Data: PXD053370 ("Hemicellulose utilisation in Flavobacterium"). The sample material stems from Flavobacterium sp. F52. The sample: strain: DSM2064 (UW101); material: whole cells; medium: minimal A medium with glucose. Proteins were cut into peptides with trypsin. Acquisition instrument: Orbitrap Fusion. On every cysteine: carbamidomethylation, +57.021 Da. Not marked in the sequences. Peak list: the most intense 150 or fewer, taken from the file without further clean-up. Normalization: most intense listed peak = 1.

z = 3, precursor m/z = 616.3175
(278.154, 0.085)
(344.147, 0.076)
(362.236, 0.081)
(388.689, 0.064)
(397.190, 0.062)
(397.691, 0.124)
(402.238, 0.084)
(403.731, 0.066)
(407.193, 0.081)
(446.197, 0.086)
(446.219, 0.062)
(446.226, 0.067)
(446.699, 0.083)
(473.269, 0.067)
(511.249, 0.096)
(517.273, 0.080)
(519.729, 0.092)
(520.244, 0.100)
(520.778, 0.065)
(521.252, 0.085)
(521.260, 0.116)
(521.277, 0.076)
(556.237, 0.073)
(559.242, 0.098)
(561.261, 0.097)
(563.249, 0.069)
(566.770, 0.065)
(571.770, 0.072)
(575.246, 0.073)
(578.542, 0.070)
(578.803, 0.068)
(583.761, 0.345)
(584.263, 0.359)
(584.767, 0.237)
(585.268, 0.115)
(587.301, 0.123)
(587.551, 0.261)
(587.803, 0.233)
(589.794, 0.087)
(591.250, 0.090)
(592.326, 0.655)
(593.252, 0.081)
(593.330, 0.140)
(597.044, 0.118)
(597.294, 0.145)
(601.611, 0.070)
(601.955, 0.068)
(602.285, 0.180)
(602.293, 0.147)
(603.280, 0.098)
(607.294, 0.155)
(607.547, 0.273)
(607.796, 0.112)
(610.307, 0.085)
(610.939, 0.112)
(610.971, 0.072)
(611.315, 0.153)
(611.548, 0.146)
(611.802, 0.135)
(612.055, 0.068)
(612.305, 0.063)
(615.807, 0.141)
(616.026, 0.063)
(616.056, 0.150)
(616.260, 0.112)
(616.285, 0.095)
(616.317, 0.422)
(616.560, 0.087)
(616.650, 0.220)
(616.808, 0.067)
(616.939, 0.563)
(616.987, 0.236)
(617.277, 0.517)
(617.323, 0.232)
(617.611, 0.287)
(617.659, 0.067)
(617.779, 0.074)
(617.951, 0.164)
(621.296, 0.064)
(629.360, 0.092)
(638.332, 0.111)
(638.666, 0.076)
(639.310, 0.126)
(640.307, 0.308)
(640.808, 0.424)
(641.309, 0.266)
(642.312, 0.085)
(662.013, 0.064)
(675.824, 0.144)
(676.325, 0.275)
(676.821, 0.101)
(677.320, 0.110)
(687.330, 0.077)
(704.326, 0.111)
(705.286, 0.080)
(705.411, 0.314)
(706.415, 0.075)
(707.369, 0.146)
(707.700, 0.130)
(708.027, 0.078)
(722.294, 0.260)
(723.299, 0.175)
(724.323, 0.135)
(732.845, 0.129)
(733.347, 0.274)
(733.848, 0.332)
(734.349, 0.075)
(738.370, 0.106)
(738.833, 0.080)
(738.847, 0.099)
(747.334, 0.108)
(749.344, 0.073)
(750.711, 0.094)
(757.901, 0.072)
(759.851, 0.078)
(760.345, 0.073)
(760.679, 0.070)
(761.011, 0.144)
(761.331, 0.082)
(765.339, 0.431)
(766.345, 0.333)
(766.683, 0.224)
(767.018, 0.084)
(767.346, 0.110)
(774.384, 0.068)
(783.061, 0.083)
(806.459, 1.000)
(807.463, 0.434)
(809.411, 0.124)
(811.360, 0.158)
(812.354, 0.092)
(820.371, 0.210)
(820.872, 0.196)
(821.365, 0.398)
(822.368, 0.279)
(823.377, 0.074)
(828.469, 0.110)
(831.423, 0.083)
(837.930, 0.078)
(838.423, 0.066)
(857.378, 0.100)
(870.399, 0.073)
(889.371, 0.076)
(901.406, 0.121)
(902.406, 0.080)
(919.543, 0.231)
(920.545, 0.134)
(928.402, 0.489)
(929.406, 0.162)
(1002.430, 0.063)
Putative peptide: ATKADDYYITITESKK
Reliability: 99%
Modified residues: none
Intensity explained: 30%
Neutral mass: 1845.931 Da
Ion assignments: [(362.24, "y3+"), (592.33, "y5+"), (705.41, "y6+"), (806.46, "y7+"), (403.73, "y7++"), (919.54, "y8+"), (738.37, "y12++"), (837.93, "y14++"), (765.34, "b7+"), (928.40, "b8+"), (571.77, "b10++"), (473.27, "y4-H2O+"), (584.26, "b6-H2O+"), (747.33, "b7-H2O+"), (610.31, "precursor-H2O+++"), (616.32, "precursor+++"), (446.23, "int(TESK)"), (585.27, "b6-H2O+ iso1"), (593.33, "y5+ iso1"), (616.65, "precursor+++ iso1"), (616.99, "precursor+++ iso2"), (617.32, "precursor+++ iso3"), (706.42, "y6+ iso1"), (766.35, "b7+ iso1"), (767.35, "b7+ iso2"), (807.46, "y7+ iso1"), (920.55, "y8+ iso1"), (929.41, "b8+ iso1")]